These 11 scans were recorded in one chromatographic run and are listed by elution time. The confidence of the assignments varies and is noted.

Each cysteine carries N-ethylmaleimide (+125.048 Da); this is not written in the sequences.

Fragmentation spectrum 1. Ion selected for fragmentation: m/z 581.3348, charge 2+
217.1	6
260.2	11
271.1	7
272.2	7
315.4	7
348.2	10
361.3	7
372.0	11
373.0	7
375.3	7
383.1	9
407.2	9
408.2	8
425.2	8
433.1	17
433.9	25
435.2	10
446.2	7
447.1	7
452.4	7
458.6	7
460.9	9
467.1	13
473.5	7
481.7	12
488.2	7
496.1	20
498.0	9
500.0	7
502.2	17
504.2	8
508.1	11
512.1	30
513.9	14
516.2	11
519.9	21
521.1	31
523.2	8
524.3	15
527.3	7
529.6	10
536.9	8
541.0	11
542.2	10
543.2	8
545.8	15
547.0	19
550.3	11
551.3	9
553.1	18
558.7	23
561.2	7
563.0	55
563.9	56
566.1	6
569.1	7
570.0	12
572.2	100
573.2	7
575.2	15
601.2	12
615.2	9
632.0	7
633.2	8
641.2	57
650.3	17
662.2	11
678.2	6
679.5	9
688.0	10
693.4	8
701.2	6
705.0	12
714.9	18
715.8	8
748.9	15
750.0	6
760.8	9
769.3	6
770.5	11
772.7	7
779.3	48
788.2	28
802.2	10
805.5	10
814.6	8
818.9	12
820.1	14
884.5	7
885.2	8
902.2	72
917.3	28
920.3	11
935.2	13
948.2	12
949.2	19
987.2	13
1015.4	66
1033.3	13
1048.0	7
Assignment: RLLEEFNLK
Estimated probability: 95%
Alternative assignments: nothing close
Monoisotopic mass: 1160.6554 Da
What each peak is:
m/z 521.1: y4
m/z 650.3: y5
m/z 779.3: y6
m/z 383.1: b3
m/z 512.1: b4
m/z 641.2: b5
m/z 902.2: b7
m/z 1015.4: b8
m/z 504.2: y4-NH3
m/z 633.2: y5-NH3
m/z 572.2: precursor-H2O++

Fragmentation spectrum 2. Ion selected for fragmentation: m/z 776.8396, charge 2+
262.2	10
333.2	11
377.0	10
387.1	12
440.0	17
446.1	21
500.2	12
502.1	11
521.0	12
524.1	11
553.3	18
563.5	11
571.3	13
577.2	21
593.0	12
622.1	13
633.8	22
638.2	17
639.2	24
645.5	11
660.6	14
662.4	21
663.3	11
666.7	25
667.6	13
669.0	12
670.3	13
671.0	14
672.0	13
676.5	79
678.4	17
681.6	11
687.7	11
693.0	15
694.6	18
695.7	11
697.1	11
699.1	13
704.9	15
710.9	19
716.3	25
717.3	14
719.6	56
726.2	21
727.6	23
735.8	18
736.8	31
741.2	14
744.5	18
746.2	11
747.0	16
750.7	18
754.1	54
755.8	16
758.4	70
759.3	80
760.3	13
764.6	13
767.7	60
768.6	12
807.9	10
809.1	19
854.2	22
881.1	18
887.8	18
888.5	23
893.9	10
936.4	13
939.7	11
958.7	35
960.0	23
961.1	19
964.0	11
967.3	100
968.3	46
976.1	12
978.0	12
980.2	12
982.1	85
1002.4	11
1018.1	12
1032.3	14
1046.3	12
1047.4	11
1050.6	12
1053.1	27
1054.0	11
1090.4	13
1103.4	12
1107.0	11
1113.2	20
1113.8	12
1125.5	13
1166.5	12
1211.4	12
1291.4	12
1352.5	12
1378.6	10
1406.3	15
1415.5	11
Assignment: NPCMQNYMISAR
Estimated probability: 90%
Alternative assignments: nothing close
Monoisotopic mass: 1551.6632 Da
What each peak is:
m/z 333.2: y3
m/z 446.1: y4
m/z 577.2: y5
m/z 854.2: y7
m/z 982.1: y8
m/z 1113.2: y9
m/z 719.6: y11++
m/z 440.0: b3
m/z 699.1: b5
m/z 976.1: b7
m/z 671.0: a5 or y10++
m/z 767.7: precursor-H2O++

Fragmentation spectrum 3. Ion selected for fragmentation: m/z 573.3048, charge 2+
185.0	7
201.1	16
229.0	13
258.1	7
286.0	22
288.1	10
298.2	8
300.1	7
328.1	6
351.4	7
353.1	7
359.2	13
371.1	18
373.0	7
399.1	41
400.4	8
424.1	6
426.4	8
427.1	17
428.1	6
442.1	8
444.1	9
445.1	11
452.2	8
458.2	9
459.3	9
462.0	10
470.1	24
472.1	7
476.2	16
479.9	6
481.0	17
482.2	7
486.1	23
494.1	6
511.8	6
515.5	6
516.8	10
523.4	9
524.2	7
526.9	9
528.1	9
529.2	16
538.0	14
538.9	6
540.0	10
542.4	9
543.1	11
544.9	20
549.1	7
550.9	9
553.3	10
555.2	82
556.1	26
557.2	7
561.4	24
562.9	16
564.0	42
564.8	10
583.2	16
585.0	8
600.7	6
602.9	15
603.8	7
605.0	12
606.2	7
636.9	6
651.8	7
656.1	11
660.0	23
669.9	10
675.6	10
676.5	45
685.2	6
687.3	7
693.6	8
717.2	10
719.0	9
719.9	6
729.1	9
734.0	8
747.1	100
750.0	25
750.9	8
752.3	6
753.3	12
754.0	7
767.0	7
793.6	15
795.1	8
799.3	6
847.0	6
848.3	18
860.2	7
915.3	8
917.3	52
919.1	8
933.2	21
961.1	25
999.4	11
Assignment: DLGIALSEAEK
Estimated probability: 95%
Alternative assignments: nothing close
Monoisotopic mass: 1144.5976 Da
What each peak is:
m/z 476.2: y4
m/z 562.9: y5
m/z 676.5: y6
m/z 747.1: y7
m/z 860.2: y8
m/z 917.3: y9
m/z 229.0: b2
m/z 286.0: b3
m/z 399.1: b4
m/z 470.1: b5
m/z 583.2: b6
m/z 799.3: b8
m/z 999.4: b10
m/z 201.1: a2
m/z 371.1: a4
m/z 442.1: a5
m/z 564.0: precursor-H2O++

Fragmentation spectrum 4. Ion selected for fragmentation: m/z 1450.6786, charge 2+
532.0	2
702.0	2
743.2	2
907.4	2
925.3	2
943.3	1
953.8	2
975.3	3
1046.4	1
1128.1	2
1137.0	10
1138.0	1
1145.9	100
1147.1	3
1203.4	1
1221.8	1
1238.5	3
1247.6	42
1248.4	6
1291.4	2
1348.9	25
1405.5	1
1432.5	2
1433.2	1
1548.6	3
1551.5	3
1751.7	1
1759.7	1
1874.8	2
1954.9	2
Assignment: unidentified

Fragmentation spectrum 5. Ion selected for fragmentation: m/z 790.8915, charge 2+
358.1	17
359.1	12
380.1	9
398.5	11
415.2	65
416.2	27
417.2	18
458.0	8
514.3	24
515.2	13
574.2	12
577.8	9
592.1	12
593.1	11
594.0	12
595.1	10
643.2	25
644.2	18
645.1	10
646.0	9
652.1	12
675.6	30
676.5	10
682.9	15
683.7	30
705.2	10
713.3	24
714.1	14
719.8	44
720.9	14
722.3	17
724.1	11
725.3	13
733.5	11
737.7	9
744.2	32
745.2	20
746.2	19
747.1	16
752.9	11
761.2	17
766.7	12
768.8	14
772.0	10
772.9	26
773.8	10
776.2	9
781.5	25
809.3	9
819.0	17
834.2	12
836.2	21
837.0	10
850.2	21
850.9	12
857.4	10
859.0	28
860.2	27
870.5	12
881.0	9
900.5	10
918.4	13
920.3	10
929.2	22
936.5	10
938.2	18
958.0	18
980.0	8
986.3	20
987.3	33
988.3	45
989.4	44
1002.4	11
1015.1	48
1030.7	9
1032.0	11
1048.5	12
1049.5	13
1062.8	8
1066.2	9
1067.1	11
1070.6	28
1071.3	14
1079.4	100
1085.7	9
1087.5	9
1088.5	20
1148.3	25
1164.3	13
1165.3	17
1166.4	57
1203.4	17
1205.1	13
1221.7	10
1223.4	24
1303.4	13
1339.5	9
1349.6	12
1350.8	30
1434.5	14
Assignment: no confident match

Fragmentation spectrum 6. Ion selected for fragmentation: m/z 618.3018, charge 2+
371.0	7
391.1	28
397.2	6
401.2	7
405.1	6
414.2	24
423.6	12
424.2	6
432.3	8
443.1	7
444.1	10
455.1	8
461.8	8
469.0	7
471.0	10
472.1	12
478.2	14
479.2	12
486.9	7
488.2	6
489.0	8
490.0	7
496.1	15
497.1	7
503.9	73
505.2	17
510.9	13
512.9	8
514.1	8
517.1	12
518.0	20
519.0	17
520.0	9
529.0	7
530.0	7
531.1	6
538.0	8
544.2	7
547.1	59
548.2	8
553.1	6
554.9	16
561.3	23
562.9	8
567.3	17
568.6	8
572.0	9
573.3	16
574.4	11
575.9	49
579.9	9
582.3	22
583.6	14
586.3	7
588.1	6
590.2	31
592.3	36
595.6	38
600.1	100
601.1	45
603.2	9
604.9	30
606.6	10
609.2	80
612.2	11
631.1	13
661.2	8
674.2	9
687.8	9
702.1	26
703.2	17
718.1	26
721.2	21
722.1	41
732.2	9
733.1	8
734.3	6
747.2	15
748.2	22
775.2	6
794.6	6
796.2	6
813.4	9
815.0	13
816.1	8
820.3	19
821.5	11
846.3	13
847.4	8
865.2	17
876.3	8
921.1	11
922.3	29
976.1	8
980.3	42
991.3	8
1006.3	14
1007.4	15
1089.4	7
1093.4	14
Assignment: AAIDFITCEK
Estimated probability: 80%
Alternative assignments: nothing close
What each peak is:
m/z 503.9: y3
m/z 718.1: y5
m/z 865.2: y6
m/z 980.3: y7
m/z 1093.4: y8
m/z 547.1: y8++
m/z 371.0: b4
m/z 518.0: b5
m/z 631.1: b6
m/z 732.2: b7
m/z 1089.4: b9
m/z 486.9: y3-NH3
m/z 588.1: y4-NH3
m/z 609.2: precursor-H2O++

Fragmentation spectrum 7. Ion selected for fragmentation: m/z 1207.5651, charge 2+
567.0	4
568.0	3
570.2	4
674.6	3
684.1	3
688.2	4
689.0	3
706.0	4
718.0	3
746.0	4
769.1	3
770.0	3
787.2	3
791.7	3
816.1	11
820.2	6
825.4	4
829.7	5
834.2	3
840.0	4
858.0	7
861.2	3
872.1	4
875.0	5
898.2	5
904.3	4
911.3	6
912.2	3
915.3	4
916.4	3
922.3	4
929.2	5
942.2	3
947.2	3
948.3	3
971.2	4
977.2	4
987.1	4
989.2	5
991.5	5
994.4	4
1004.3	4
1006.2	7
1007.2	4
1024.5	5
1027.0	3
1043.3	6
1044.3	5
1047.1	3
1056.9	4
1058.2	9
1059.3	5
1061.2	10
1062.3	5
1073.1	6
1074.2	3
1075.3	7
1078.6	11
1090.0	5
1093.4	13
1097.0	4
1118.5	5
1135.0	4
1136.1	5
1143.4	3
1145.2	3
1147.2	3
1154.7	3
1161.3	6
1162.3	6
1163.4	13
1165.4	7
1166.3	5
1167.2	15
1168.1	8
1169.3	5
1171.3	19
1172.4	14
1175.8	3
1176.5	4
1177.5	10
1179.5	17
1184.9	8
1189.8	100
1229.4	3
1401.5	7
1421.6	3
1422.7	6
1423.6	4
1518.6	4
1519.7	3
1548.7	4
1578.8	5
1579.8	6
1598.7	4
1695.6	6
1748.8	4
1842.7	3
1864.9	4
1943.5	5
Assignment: no confident match

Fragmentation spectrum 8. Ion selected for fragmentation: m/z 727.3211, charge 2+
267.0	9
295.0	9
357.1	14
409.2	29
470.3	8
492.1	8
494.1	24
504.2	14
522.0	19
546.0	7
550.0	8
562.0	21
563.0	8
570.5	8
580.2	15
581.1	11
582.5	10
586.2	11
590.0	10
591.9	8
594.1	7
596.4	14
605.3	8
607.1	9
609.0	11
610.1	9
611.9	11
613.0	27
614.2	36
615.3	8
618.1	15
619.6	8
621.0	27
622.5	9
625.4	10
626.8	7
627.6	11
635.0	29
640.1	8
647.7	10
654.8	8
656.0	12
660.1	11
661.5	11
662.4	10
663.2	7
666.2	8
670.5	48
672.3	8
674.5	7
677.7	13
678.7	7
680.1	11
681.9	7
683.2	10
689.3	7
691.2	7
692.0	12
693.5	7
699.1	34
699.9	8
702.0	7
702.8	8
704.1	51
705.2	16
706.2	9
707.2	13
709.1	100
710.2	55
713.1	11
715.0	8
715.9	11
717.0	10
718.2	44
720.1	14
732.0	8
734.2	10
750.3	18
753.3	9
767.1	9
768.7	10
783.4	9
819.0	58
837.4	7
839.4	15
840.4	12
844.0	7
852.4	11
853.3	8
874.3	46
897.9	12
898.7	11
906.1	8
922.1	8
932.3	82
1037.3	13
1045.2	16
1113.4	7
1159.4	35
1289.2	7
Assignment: MYNILVCDDDK
Estimated probability: 90%
Alternative assignments: nothing close
Monoisotopic mass: 1452.6265 Da
What each peak is:
m/z 492.1: y4
m/z 720.1: y5
m/z 819.0: y6
m/z 932.3: y7
m/z 1045.2: y8
m/z 1159.4: y9
m/z 580.2: y9++
m/z 295.0: b2
m/z 522.0: b4
m/z 635.0: b5
m/z 734.2: b6
m/z 702.0: y5-H2O
m/z 618.1: b5-NH3
m/z 1289.2: b10-H2O
m/z 494.1: a4
m/z 718.2: precursor-H2O++

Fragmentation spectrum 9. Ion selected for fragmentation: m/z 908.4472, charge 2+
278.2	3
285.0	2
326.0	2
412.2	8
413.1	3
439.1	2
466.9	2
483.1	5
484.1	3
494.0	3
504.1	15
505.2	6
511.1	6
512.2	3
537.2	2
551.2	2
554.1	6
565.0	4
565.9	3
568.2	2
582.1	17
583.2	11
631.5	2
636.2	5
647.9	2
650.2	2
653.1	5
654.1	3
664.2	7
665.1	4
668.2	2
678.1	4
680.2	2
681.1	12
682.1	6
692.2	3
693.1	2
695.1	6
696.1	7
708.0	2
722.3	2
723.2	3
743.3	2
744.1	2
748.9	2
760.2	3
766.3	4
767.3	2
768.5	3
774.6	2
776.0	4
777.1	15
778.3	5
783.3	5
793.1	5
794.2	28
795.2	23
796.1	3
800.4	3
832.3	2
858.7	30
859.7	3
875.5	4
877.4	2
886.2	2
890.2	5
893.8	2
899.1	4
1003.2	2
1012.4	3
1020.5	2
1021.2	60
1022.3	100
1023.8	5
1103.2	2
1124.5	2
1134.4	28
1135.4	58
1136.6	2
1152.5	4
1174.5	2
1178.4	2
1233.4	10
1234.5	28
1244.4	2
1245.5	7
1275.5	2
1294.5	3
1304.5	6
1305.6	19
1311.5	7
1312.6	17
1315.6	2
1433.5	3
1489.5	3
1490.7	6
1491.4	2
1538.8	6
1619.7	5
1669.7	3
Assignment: no peptide assigned

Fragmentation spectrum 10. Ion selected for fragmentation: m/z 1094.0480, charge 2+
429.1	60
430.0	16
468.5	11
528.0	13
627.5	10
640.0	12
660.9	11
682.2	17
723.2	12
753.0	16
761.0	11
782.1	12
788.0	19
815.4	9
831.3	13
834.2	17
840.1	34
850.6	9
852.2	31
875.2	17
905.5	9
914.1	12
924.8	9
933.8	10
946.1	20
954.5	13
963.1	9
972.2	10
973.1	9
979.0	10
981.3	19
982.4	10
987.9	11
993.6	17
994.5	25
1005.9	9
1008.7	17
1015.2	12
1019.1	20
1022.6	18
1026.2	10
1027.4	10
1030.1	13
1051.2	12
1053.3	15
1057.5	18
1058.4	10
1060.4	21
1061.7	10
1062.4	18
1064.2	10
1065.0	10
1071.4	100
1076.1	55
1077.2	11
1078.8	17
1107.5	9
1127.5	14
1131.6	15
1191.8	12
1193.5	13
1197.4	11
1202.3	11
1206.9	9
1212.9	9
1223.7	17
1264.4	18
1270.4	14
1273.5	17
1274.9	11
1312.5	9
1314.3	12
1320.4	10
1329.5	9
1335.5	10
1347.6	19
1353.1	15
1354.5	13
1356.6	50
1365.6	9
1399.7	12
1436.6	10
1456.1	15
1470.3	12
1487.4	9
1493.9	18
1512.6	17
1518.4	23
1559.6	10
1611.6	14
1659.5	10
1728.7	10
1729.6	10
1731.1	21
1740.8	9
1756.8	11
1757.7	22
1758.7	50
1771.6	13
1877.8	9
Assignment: no reliable match

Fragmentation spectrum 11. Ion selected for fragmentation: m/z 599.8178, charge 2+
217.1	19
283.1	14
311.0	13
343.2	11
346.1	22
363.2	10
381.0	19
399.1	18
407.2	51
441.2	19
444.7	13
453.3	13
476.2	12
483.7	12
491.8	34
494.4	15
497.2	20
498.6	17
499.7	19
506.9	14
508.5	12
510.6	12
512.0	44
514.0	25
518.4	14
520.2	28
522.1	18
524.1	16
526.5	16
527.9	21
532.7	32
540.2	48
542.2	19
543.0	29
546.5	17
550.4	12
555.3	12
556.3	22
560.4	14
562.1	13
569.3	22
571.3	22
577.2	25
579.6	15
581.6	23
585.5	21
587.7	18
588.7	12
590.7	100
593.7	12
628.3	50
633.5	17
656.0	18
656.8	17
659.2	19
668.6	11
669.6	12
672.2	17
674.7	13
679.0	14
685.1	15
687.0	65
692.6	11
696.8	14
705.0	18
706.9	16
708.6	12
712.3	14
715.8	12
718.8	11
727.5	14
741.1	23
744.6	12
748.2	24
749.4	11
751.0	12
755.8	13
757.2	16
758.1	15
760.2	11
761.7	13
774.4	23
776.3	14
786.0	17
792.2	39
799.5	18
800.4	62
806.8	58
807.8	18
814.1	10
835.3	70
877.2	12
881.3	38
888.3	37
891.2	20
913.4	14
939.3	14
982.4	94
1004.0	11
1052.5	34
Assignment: SPTLLFSMFR
Estimated probability: 90%
Alternative assignments: nothing close
Monoisotopic mass: 1197.6216 Da
What each peak is:
m/z 453.3: y3
m/z 540.2: y4
m/z 687.0: y5
m/z 800.4: y6
m/z 913.4: y7
m/z 399.1: b4
m/z 512.0: b5
m/z 659.2: b6
m/z 877.2: b8
m/z 381.0: b4-H2O
m/z 590.7: precursor-H2O++

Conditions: The peptides result from digestion with trypsin. Spectra from Orbitrap Fusion Lumos, fragmentation method CID. Expect fragment mass errors of up to 0.5 m/z.